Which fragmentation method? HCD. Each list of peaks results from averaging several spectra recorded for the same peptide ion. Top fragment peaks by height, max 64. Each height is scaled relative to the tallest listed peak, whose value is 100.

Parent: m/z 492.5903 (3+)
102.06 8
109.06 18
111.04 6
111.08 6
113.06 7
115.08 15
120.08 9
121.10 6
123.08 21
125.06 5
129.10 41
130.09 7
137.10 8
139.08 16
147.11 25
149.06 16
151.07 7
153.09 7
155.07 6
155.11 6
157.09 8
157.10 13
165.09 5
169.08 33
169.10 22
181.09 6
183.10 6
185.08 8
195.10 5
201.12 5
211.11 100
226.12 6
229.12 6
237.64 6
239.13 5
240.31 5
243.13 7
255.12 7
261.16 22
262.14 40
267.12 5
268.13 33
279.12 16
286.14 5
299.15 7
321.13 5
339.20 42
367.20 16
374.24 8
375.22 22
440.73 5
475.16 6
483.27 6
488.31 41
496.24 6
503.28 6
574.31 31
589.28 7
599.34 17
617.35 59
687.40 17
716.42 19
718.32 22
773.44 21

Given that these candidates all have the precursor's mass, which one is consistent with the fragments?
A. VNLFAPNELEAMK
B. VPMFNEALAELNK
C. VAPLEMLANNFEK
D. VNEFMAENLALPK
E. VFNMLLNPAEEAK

B
Count of matched b and y ions: 1 for A, 8 for B, 1 for C, 1 for D and 1 for E.

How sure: confident, 99%
Fragment ions:
129.10: y1-H2O
574.31: y5
147.11: y1
718.32: b6
261.16: y2
687.40: y6
120.08: F immonium
102.06: E immonium
374.24: y3
589.28: b5
130.09: y1-NH3
503.28: y4